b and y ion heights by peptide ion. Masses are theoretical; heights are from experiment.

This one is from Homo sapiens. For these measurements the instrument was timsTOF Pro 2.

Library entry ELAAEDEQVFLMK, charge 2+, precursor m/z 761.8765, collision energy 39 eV
314.171 100 b3
385.208 77 b4
391.237 77 y3
538.306 30 y4
637.374 39 y5
758.320 18 b7
765.433 45 y6
894.475 58 y7
1009.502 87 y8
1138.545 51 y9
1209.582 32 y10
1280.619 95 y11

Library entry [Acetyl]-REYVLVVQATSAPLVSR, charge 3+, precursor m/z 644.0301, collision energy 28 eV
451.259 100 y9^2
515.288 79 y10^2
515.290 50 b8^2
550.809 39 b9^2
564.822 44 y11^2
601.332 47 b10^2
644.848 34 b11^2
720.433 35 y14^2
785.435 19 b14^2
802.446 34 b6
866.486 24 y16^2
878.486 26 b16^2
901.510 26 y9
901.514 16 b7
1029.569 49 y10
1029.573 26 b8
1128.637 31 y11

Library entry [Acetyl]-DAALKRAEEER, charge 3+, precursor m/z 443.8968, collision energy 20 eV
304.162 31 y2
384.722 15 b7^2
395.196 22 y6^2
413.203 22 b4
433.204 48 y3
449.243 22 b8^2
513.764 18 b9^2
541.298 17 b5
562.247 100 y4
768.436 16 b7
897.479 9 b8

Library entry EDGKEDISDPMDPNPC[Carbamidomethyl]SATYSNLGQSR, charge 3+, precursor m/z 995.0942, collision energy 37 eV
447.231 48 y4
559.236 58 b5
560.315 81 y5
674.263 36 b6
720.830 100 y13^2
761.390 38 y7
787.347 85 b7
826.378 57 y15^2
883.892 62 y16^2
900.856 63 b16^2
924.453 32 y8
944.372 79 b17^2
949.412 44 y17^2
989.406 13 b9
997.938 29 y18^2
1025.501 48 y9
1055.452 34 y19^2
1155.462 98 b21^2

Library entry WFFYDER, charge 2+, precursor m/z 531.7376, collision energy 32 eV
304.162 100 y2
419.188 28 y3
582.252 73 y4
729.320 100 y5
876.389 57 y6

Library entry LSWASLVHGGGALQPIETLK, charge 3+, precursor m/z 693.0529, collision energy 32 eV
387.203 88 b3
476.256 88 b9^2
568.796 70 b12^2
700.424 66 y6
710.401 58 y14^2
766.943 30 y15^2
845.978 72 y17^2
939.018 79 y18^2
941.567 66 y8
982.534 100 y19^2
1183.668 47 y12
1320.727 47 y13

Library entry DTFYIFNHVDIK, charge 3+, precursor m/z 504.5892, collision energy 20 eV
260.197 51 y2
364.150 24 b3
375.224 35 y3
474.292 49 y4
493.277 49 y8^2
527.214 31 b4
574.809 100 y9^2
611.351 47 y5
648.343 93 y10^2
698.867 36 y11^2
725.394 18 y6
872.462 48 y7
985.547 17 y8

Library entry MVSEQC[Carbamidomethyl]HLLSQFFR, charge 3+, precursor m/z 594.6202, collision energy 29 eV
318.148 74 b3
524.290 74 y8^2
597.314 37 y4
604.306 53 y9^2
668.335 87 y10^2
684.346 46 y5
732.856 48 y11^2
776.372 100 y12^2
797.430 50 y6
825.906 69 y13^2
910.515 35 y7
1047.573 45 y8

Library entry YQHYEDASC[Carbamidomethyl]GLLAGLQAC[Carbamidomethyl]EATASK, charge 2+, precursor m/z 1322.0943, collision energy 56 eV
721.294 45 b5
766.340 89 y7
836.321 57 b6
965.436 100 y9
1078.520 71 y10
1135.541 56 y11
1206.578 60 y12
1324.526 88 b11

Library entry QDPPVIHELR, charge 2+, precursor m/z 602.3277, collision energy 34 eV
537.267 86 b5
554.305 27 y4
667.389 59 y5
766.457 28 y6
863.510 98 y7
916.452 59 b8
960.562 58 y8
1075.589 100 y9

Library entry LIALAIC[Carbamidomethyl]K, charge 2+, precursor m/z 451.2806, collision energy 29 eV
227.175 78 b2
420.228 60 y3
604.349 56 y5
675.386 88 y6
788.470 100 y7

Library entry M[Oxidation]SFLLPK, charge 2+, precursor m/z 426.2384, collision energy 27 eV
244.166 100 y2
357.250 94 y3
495.227 45 b4
608.311 71 b5
704.434 62 y6

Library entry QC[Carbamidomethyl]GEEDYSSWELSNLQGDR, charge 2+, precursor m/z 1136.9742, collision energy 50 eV
290.146 81 y2
347.167 97 y3
475.226 34 y4
588.310 67 y5
702.353 26 y6
719.230 52 b6
789.385 63 y7
882.293 36 b7
902.469 100 y8
1031.512 100 y9
1217.591 62 y10
1242.437 32 b10
1304.623 57 y11

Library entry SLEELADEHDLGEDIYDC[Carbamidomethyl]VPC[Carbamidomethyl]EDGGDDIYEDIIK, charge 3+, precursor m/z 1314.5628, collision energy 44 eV
758.357 96 b7
777.334 71 b14^2
780.414 40 y6
869.877 85 y15^2
893.498 75 y7
919.412 74 y16^2
999.427 70 y17^2
1052.936 51 b18^2
1056.940 61 y18^2
1102.470 39 b19^2
1138.472 68 y19^2
1180.573 7 y10
1237.595 52 y11
1309.591 70 b12
1345.560 76 y23^2
1352.622 100 y12
1481.664 65 y13
1553.660 33 b14